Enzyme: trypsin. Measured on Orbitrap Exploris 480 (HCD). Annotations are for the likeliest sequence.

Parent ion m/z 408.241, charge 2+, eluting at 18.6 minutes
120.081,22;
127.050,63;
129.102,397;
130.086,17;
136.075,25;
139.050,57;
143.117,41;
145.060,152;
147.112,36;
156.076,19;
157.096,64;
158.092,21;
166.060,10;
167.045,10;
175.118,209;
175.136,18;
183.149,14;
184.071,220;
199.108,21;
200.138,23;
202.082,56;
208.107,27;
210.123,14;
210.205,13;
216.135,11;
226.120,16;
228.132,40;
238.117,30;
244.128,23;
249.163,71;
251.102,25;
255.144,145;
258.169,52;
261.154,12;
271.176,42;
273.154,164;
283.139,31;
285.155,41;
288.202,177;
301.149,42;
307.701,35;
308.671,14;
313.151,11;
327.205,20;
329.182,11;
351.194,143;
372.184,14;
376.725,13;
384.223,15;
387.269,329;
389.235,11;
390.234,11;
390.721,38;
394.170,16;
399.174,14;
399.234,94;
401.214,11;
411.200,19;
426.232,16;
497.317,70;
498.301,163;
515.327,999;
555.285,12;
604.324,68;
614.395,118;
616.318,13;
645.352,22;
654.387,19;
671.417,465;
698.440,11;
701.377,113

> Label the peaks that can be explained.
175.118 is y1 +R, 288.202 is y2 +I, 387.269 is y3 +V, 515.327 is y4 +Q, 258.169 is y4²⁺, 614.395 is y5 +V, 307.701 is y5²⁺, 671.417 is y6 +G, 145.060 is b2 +GS, 202.082 is b3 +G, 301.149 is b4 +V, 158.092 is y1-NH3, 271.176 is y2-NH3, 497.317 is y4-H2O, 498.301 is y4-NH3, 654.387 is y6-NH3, 127.050 is b2-H2O, 184.071 is b3-H2O, 283.139 is b4-H2O, 411.200 is b5-H2O, 273.154 is a4, 399.234 is precursor-H2O²⁺, 129.102 is int. GV-CO, 157.096 is int. GV, 200.138 is int. VQ-CO, 226.120 is int. SGV-H2O, 228.132 is int. VQ, 244.128 is int. SGV, 285.155 is int. GVQ, 372.184 is int. SGVQ, 384.223 is int. GVQV

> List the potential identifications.
GSGVQVIR
Assignment confidence: 99%

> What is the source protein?
K Homology domain-containing protein (vgln-1, Q17832), residues 510 to 517.

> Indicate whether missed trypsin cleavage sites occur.
None.

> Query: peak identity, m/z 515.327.
At m/z 515.327: y4, corresponding to the last 4 residues (QVIR), charge 1+.